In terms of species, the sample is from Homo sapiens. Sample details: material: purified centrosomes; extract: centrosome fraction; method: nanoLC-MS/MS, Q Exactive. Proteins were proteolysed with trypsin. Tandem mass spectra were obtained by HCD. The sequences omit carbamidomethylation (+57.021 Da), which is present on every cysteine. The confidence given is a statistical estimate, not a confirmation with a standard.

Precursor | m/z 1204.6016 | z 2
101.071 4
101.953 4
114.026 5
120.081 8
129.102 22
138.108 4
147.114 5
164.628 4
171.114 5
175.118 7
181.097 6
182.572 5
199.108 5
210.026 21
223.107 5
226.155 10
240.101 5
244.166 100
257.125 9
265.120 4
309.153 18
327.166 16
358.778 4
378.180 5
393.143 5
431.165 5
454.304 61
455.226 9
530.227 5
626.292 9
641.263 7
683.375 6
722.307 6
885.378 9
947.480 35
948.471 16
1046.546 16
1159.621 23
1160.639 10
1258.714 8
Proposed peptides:
  YTPTQQGNMQVLVTYGGDPIPK selected as M+1 - strong, 85%
  something else - very weak, 15%
Modified residues: none; Elemental formula: C107H167N27O34S; Share of listed intensity explained: 70%; Cleavages seen: 9 of 21; Order not fixed by the main ion series: Y1-T2, P3-Q10, T14-Y15, G16-D18, P19-I20
Explained peaks:
101.071 4 imm(Q)
101.953 4 unknown
114.026 5 unknown
120.081 8 unknown
129.102 22 y1-H2O
138.108 4 unknown
147.114 5 y1
164.628 4 unknown
171.114 5 internal TP-CO
175.118 7 unknown
181.097 6 internal TP-H2O
182.572 5 unknown
199.108 5 internal TP
210.026 21 unknown
223.107 5 unknown
226.155 10 y2-H2O
240.101 5 unknown
244.166 100 y2
257.125 9 internal QQ
265.120 4 b2
309.153 18 unknown
327.166 16 internal PTQ
358.778 4 unknown
378.180 5 unknown
393.143 5 internal YGGD
431.165 5 unknown
454.304 61 y4
455.226 9 internal PTQQ
530.227 5 unknown
626.292 9 internal PTQQGN
641.263 7 unknown
683.375 6 y7
722.307 6 unknown
885.378 9 unknown
947.480 35 y9
948.471 16 unknown
1046.546 16 y10
1159.621 23 y11
1160.639 10 unknown
1258.714 8 y12